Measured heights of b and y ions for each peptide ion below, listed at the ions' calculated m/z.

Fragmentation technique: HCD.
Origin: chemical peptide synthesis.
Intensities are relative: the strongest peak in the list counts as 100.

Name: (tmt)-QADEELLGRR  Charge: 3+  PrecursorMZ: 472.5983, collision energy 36
166.114: 1 <y2++>; 175.119: 57 <y1+>; 194.624: 4 <y3++>; 251.166: 15 <y4++>; 307.708: 56 <y5++>; 331.220: 2 <y2+>
358.229: 26 <b1+>; 372.230: 36 <y6++>; 388.242: 24 <y3+>; 429.266: 22 <b2+>; 436.751: 73 <y7++>; 494.265: 4 <y8++>
501.326: 23 <y4+>; 529.783: 13 <y9++>; 544.293: 100 <b3+>; 614.410: 8 <y5+>; 621.338: 17 <b9++>; 673.335: 67 <b4+>
743.452: 4 <y6+>; 802.378: 83 <b5+>; 872.495: 3 <y7+>; 915.462: 19 <b6+>; 987.522: 1 <y8+>; 1028.546: 2 <b7+>
1058.559: 4 <y9+>; 1085.568: 3 <b8+>

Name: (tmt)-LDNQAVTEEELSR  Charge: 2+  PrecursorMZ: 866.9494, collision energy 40
175.119: 97 <y1+>; 262.151: 21 <y2+>; 343.254: 99 <b1+>; 375.235: 45 <y3+>; 458.281: 100 <b2+>; 504.278: 40 <y4+>
572.324: 44 <b3+>; 633.320: 37 <y5+>; 700.383: 77 <b4+>; 762.363: 11 <y6+>; 771.420: 89 <b5+>; 863.411: 23 <y7+>
870.488: 42 <b6+>; 962.479: 13 <y8+>; 971.536: 9 <b7+>; 1033.516: 20 <y9+>; 1100.578: 15 <b8+>; 1161.575: 9 <y10+>
1229.621: 12 <b9+>; 1275.618: 49 <y11+>; 1390.645: 27 <y12+>

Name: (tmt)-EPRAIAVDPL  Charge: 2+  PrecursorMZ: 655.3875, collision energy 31
229.155: 9 <y2+>; 344.182: 2 <y3+>; 359.213: 6 <b1+>; 434.266: 1 <b6++>; 483.800: 2 <b7++>; 541.314: 100 <b8++>
589.840: 2 <b9++>; 951.562: 2 <y9+>; 966.593: 1 <b7+>; 1081.620: 3 <b8+>

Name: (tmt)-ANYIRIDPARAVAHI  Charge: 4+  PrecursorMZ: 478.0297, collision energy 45
132.102: 8 <y1+>; 269.161: 9 <y2+>; 301.207: 10 <b1+>; 340.198: 2 <y3+>; 415.250: 25 <b2+>; 417.751: 3 <y8++>
424.253: 17 <b5++>; 467.272: 16 <b10+++>; 480.795: 5 <b6++>; 490.951: 4 <b11+++>; 523.974: 8 <b12+++>; 538.309: 100 <b7++>
547.653: 2 <b13+++>; 578.314: 29 <b3+>; 586.835: 3 <b8++>; 622.353: 10 <b9++>; 691.398: 7 <b4+>; 700.404: 2 <b10++>
834.494: 2 <y8+>; 1075.610: 2 <b7+>

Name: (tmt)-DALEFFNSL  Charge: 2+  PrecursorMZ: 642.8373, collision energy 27
132.102: 5 <y1+>; 219.134: 35 <y2+>; 333.177: 11 <y3+>; 345.197: 1 <b1+>; 416.234: 3 <b2+>; 480.245: 4 <y4+>
529.318: 12 <b3+>; 658.361: 63 <b4+>; 805.429: 100 <b5+>; 952.498: 60 <b6+>; 1066.541: 28 <b7+>; 1153.573: 3 <b8+>

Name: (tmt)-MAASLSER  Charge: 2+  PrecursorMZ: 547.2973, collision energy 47
175.119: 100 <y1+>; 304.162: 6 <y2+>; 361.211: 26 <b1+>; 391.194: 5 <y3+>; 432.248: 30 <b2+>; 503.285: 36 <b3+>
504.278: 7 <y4+>; 590.317: 50 <b4+>; 591.310: 14 <y5+>; 662.347: 7 <y6+>; 703.401: 10 <b5+>; 733.384: 11 <y7+>
790.433: 5 <b6+>

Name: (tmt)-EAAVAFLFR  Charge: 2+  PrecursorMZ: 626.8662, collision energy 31
175.119: 93 <y1+>; 322.187: 6 <y2+>; 359.213: 40 <b1+>; 430.250: 19 <b2+>; 435.271: 6 <y3+>; 501.287: 30 <b3+>
582.340: 10 <y4+>; 600.355: 44 <b4+>; 653.377: 19 <y5+>; 671.393: 92 <b5+>; 752.445: 15 <y6+>; 818.461: 100 <b6+>
823.482: 22 <y7+>; 894.520: 57 <y8+>; 931.545: 64 <b7+>; 1078.613: 21 <b8+>

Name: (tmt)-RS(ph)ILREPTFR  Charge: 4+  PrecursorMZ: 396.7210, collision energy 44
175.119: 100 <y1+>; 193.639: 58 <b1++>; 260.648: 5 <y4++>; 277.138: 21 <b2++>; 312.518: 4 <b5+++>; 322.187: 54 <y2+>
333.681: 3 <b3++>; 386.271: 7 <b1+>; 403.219: 6 <y6++>; 423.235: 50 <y3+>; 459.761: 22 <y7++>; 516.303: 6 <y8++>
520.288: 61 <y4+>; 649.330: 11 <y5+>

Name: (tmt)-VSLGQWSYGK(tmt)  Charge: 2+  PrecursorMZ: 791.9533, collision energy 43
329.239: 90 <b1+>; 376.276: 34 <y1+>; 416.271: 100 <b2+>; 433.297: 64 <y2+>; 529.355: 26 <b3+>; 586.376: 35 <b4+>
596.361: 34 <y3+>; 683.393: 39 <y4+>; 714.435: 39 <b5+>; 869.472: 18 <y5+>; 900.514: 9 <b6+>; 987.546: 7 <b7+>
997.530: 3 <y6+>; 1054.552: 10 <y7+>; 1167.636: 2 <y8+>; 1207.631: 2 <b9+>; 1254.668: 5 <y9+>

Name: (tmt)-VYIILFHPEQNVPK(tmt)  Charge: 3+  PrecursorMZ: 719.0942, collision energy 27
329.239: 8 <b1+>; 376.276: 4 <y1+>; 407.753: 2 <y5++>; 473.328: 100 <y2+>; 492.302: 2 <b2+>; 520.801: 92 <y7++>
558.344: 51 <b7++>; 572.397: 9 <y3+>; 589.330: 19 <y8++>; 605.386: 6 <b3+>; 606.871: 2 <b8++>; 662.864: 5 <y9++>
671.392: 23 <b9++>; 686.440: 14 <y4+>; 718.470: 18 <b4+>; 735.421: 18 <b10++>; 775.948: 1 <y11++>; 792.443: 20 <b11++>
814.498: 11 <y5+>; 831.554: 17 <b5+>; 841.977: 44 <b12++>; 914.022: 7 <y13++>; 943.541: 4 <y6+>; 978.623: 33 <b6+>
1040.594: 32 <y7+>; 1115.682: 17 <b7+>; 1177.653: 2 <y8+>

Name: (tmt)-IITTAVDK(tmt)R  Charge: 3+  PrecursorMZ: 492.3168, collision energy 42
175.119: 65 <y1+>; 266.692: 100 <y2++>; 343.254: 29 <b1+>; 456.338: 18 <b2+>; 532.377: 12 <y2+>; 557.386: 12 <b3+>
566.848: 6 <y8++>; 658.434: 12 <b4+>; 729.471: 12 <b5+>; 943.566: 12 <b7+>; 1019.605: 6 <y7+>

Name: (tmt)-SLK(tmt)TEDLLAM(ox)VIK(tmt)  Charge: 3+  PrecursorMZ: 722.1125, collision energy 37
317.202: 2 <b1+>; 376.276: 25 <y1+>; 394.276: 4 <b3++>; 430.286: 2 <b2+>; 444.800: 2 <b4++>; 489.360: 27 <y2+>
509.321: 8 <b5++>; 566.834: 100 <b6++>; 588.428: 16 <y3+>; 623.376: 46 <b7++>; 679.918: 48 <b8++>; 715.437: 41 <b9++>
735.464: 6 <y4+>; 787.544: 1 <b3+>; 788.955: 11 <b10++>; 806.501: 13 <y5+>; 838.489: 5 <b11++>; 895.031: 2 <b12++>
919.585: 2 <y6+>; 1017.634: 2 <b5+>; 1032.669: 3 <y7+>; 1132.661: 6 <b6+>; 1245.745: 4 <b7+>; 1358.830: 3 <b8+>
1429.867: 2 <b9+>

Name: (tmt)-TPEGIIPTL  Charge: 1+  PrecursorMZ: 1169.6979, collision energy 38
233.150: 5 <y2+>; 330.202: 16 <y3+>; 331.218: 79 <b1+>; 443.286: 2 <y4+>; 557.313: 26 <b3+>; 614.335: 100 <b4+>
727.419: 89 <b5+>; 840.503: 22 <b6+>; 1038.603: 1 <b8+>

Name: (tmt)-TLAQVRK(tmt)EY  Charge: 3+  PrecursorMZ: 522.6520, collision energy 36
182.081: 13 <y1+>; 331.218: 22 <b1+>; 412.745: 3 <y4++>; 444.302: 57 <b2+>; 449.787: 20 <b6++>; 515.339: 100 <b3+>
526.309: 7 <y6++>; 561.827: 14 <y7++>; 618.369: 35 <y8++>; 643.398: 83 <b4+>; 668.382: 66 <y3+>; 742.466: 15 <b5+>
824.483: 4 <y4+>; 898.567: 7 <b6+>; 923.551: 4 <y5+>; 1122.647: 4 <y7+>